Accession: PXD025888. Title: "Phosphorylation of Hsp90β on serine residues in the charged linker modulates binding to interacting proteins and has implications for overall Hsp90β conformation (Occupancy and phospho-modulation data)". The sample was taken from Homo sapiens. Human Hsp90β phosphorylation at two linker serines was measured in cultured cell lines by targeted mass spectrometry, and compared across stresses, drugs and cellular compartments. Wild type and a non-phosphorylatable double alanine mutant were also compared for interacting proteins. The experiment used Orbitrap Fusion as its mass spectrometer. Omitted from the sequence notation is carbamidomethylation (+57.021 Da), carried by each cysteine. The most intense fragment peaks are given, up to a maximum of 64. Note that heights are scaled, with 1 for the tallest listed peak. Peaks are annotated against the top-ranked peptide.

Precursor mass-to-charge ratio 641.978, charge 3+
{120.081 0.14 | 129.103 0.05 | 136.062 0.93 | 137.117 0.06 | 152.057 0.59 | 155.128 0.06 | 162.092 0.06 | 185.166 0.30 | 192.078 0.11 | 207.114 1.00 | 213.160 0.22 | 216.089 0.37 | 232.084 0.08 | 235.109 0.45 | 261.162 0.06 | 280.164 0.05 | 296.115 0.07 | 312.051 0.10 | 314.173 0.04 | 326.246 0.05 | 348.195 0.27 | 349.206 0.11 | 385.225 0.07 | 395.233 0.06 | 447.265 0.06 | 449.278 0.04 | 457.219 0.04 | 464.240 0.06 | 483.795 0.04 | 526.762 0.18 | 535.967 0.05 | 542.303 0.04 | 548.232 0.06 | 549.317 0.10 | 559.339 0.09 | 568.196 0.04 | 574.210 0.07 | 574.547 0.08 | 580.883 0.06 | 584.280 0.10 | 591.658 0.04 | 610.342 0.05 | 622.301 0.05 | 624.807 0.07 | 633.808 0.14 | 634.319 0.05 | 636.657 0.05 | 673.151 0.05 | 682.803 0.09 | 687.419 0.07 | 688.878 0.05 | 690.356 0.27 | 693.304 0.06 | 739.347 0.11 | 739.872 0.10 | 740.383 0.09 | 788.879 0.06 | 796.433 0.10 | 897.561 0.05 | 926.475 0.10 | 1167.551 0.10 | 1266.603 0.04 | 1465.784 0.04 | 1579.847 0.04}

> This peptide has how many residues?
The peptide is 17 residues long.

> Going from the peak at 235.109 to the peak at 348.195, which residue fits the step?
For a gap of 113.086, the match is leucine or isoleucine (L/I), with residue mass 113.084.

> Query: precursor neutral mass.
It comes to 1922.912 Da, via (m/z − 1.00728) × 3.

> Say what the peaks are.
155.128 y1 +K[Label:13C(6)15N(2)]; 349.206 y3 +GH; 464.240 y4 +D; 693.304 y6 +ND; 926.475 y8 +PK[Label:13C(6)15N(2)]; 682.803 y12²⁺; 739.347 y13²⁺ +I; 788.879 y14²⁺ +V; 235.109 b2 +SF; 348.195 b3 +L; 447.265 b4 +V; 137.117 y1-H2O; 526.762 y10-H3PO4²⁺; 1167.551 y11-H3PO4; 584.280 y11-H3PO4²⁺; 1266.603 y12-H3PO4; 633.808 y12-H3PO4²⁺; 690.356 y13-H3PO4²⁺; 796.433 y15-H3PO4²⁺; 207.114 a2; 185.166 internal LV-CO; 213.160 internal LV; 261.162 internal FL; 326.246 internal LVI; 120.081 immonium F; 634.319 y12-H3PO4²⁺ M+1

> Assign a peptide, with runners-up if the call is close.
#1 SFLVIVDGS[Phospho]PK[Label:13C(6)15N(2)]NDDGHK[Label:13C(6)15N(2)] - almost certain

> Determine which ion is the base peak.
That's a2 at m/z 207.114, in other words the first 2 residues (SF), charge 1+, minus CO.

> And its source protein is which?
GDNF-inducible zinc finger protein 1 (GZF1, Q9H116), residues 605 to 621.